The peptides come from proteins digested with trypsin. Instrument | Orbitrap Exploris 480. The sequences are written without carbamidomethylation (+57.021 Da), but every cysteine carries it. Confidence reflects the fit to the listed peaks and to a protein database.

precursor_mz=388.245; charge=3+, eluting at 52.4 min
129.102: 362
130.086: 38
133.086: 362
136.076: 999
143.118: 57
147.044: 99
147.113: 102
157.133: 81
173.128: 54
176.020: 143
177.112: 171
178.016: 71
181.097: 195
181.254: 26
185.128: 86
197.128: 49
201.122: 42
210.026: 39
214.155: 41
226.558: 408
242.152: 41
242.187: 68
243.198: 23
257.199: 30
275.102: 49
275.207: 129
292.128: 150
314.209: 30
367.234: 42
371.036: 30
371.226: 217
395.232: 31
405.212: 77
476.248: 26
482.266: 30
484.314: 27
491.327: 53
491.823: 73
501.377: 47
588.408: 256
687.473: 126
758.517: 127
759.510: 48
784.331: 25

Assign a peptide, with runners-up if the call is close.
YQLAVSLLKK (99%)

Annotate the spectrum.
147.113 -> y(1) +K, 275.207 -> y(2) +K, 501.377 -> y(4) +LL, 588.408 -> y(5) +S, 687.473 -> y(6) +V, 758.517 -> y(7) +A, 292.128 -> b(2) +YQ, 405.212 -> b(3) +L, 476.248 -> b(4) +A, 129.102 -> y(1)-18, 130.086 -> y(1)-17, 491.327 -> y(9)-18^2+, 491.823 -> y(9)-17^2+, 275.102 -> b(2)-17, 157.133 -> internal LA-28, 173.128 -> internal SL-28, 185.128 -> internal LA, 201.122 -> internal SL, 214.155 -> internal QL-28, 242.152 -> internal QL, 242.187 -> internal LK, 314.209 -> internal SLL, 371.226 -> internal LAVS, 136.076 -> Imm-Y

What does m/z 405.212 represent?
m/z: 405.212 | Ion: b(3) | Description: the first 3 residues (YQL), charge 1+

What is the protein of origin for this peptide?
ABC transporter substrate-binding protein (ENT78_00835, A0A7V4KBD4, Fervidobacterium pennivorans), residues 392 to 401; the same sequence is also encoded elsewhere (other genes: 4).